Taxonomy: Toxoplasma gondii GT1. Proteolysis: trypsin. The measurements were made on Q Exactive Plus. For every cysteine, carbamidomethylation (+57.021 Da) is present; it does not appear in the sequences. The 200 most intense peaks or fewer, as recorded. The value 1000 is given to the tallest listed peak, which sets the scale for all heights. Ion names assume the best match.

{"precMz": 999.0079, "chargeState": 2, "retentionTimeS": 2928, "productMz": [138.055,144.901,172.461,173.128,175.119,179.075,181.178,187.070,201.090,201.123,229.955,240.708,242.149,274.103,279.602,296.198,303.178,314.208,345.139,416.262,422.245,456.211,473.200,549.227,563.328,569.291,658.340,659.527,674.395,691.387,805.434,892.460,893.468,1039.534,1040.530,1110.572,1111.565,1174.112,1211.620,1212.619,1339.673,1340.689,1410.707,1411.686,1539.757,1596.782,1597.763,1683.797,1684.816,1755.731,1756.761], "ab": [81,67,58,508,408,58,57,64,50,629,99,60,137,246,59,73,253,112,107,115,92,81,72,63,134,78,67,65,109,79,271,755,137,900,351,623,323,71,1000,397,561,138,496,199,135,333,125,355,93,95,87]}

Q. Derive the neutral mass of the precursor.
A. With 1.00728 as the proton mass, (m/z − 1.00728) × 2 = 1996.001 Da.

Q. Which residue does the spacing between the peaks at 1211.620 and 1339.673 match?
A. A residue mass of 128.059, that of glutamine (Q), matches the observed gap of 128.053.

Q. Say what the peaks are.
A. 175.119 = y1, 303.178 = y2, 416.262 = y3, 563.328 = y4, 691.387 = y5, 805.434 = y6, 892.460 = y7, 1039.534 = y8, 1110.572 = y9, 1211.620 = y10, 1339.673 = y11, 1410.707 = y12, 1539.757 = y13, 1596.782 = y14, 1683.797 = y15, 201.123 = b2, 314.208 = b3, 658.340 = b7, 296.198 = b3-H2O, 569.291 = b6-H2O, 173.128 = a2, 187.070 = internal GE, 242.149 = internal LQ, 274.103 = internal SGE, 345.139 = internal SGEA, 893.468 = y7 13C, 1040.530 = y8 13C, 1212.619 = y10 13C

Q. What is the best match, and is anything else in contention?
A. SILSGEAQTAFSNQFLQR
Probability: 99%

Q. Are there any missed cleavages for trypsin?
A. Zero.

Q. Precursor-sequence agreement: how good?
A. m/z calculated: 999.0080. Resulting error: -0.1 ppm.

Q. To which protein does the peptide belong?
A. Proteasome/cyclosome repeat-containing protein (TGGT1_263060, S7UY70), residues 255 to 272.